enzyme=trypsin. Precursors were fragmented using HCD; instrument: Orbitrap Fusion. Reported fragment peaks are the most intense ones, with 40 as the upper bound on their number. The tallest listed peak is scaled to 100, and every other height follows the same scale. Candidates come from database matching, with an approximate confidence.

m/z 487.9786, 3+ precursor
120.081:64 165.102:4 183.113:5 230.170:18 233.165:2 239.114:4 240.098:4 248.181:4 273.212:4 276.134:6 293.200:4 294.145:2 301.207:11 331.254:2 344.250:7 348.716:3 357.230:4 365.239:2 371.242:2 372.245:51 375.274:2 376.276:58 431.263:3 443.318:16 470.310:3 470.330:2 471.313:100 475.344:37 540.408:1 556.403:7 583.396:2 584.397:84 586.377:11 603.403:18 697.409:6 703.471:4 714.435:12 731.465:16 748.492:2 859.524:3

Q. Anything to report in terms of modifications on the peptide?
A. Yes. On the peptide: a TMT 6/10/11-plex tag on the N-terminus and a TMT 6/10/11-plex tag on K9.

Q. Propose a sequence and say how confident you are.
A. [TMT6plex]-AAVLFQQVK[TMT6plex]
Estimated confidence: 99%

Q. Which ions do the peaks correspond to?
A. 120.08: Imm-F, 230.17: intact tag, 273.21: a1, 276.13: internal FQ, 301.21: b1, 344.25: a2, 372.25: b2, 376.28: y1, 431.26: internal AVLF, 443.32: a3, 471.31: b3, 475.34: y2, 556.40: a4, 584.40: b4, 586.38: y3-NH3, 603.40: y3, 703.47: a5, 714.44: y4-NH3, 731.47: b5, 859.52: b6

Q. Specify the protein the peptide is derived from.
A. WD repeat-containing protein 7 (Wdr7, Q9ERH3), residues 739 to 747.

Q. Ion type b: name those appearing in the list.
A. b1, b2, b3, b4, b5 and b6.

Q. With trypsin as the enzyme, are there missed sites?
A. None.